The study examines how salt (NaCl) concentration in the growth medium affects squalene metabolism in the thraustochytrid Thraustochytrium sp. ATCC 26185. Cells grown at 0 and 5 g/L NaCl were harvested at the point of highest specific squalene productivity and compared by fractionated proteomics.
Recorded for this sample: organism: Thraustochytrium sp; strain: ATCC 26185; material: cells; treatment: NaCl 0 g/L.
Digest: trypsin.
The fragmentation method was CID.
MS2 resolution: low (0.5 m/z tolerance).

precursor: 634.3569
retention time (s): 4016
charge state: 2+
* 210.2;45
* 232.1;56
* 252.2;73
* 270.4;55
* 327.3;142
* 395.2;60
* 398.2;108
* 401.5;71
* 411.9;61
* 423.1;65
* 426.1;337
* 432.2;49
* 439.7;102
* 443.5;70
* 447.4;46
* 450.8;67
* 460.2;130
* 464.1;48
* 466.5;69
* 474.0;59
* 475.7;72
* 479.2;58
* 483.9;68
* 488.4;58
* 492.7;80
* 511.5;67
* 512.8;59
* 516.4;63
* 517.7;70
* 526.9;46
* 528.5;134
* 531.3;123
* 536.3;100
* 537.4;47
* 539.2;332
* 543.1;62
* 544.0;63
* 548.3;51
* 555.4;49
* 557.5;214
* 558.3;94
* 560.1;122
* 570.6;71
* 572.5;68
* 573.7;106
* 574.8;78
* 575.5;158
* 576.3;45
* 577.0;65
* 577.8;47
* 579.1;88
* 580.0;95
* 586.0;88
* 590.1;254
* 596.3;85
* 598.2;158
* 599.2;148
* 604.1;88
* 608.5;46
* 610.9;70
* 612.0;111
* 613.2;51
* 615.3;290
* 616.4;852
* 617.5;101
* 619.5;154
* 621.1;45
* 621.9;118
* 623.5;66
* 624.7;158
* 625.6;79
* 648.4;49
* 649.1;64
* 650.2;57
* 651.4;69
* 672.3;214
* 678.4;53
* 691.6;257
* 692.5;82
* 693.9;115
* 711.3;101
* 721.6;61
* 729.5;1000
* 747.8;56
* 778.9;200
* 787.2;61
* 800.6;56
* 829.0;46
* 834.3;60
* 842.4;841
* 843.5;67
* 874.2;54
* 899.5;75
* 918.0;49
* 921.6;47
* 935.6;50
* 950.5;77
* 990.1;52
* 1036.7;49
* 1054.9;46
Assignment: IVNVIGDPIDGR (0.99)
Molecular formula: C55H94N16O18
Calculated mass: 1266.6932 Da
Precursor mass error: +4.8 ppm
Share of listed intensity explained: 33%
Bonds covered: 9 of 11
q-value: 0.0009
Observed mass: 1266.699 Da
Residues whose order the peaks leave open: I1-V2, G11-R12
Assigned peaks: 232.1 y2 | 327.3 b3 | 398.2 a4 | 426.1 b4 | 460.2 y4 | 528.5 y10^2 | 539.2 b5 | 557.5 y5 | 596.3 b6 | 672.3 y6 | 711.3 b7 | 729.5 y7 | 842.4 y8 | 843.5 y8 M+1 | 921.6 b9